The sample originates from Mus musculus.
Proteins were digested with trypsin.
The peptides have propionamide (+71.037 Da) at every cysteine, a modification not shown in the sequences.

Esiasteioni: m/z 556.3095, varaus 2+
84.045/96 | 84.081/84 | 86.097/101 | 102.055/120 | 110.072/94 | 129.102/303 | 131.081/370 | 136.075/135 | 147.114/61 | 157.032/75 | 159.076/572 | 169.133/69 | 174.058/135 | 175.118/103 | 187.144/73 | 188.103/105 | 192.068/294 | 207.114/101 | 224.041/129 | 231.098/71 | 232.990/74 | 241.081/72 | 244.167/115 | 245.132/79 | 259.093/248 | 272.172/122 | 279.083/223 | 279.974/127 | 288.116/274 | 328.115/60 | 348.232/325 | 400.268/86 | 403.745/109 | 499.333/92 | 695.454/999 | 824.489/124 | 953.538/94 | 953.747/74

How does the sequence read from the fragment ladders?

Precursor m/z 556.3095 at 2+ works out to 1110.604 Da neutral mass.

y ions read from the C-terminal end; the starting point is water plus a proton (19.018):
y1 147.114: +128.096 = K
y2 244.167: +97.053 = P
y3 400.268: +156.101 = R
y4 499.333: +99.065 = V
y6 695.454: +196.121 = tentatively P + V, order unknown
y7 824.489: +129.035 = E
y8 953.538: +129.049 = E
Final y -> MH+: 158.07 = tentatively A + S, or G + T, order unknown

With a proton (1.007) as the starting point, the b ladder from the N-terminus reads:
b2 159.076: +158.069 = tentatively A + S, or G + T, order unknown
b3 288.116: +129.040 = E

What the steps support is <158.069>EE<196.121>VRPK; they leave the rest open.

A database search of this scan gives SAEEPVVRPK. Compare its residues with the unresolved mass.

158.069 = SA (calculated 158.069)
196.121 = PV (calculated 196.121)
The whole peptide comes to 1110.603 Da, against 1110.604 measured.

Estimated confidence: high, 99%
Peaks accounted for: y6+ = 695.454, b2+ = 159.076, a2+ = 131.081, y6++ = 348.232, y1-H2O+ = 129.102, b3+ = 288.116, internal-EE = 259.093, y7+ = 824.489, immonium E = 102.055, y2+ = 244.167, y7-H2O++ = 403.745, immonium E-H2O = 84.045, y8+ = 953.538, y4+ = 499.333, y3+ = 400.268, immonium K-NH3 = 84.081, internal-EE-H2O = 241.081, internal-EE-CO = 231.098, y1+ = 147.114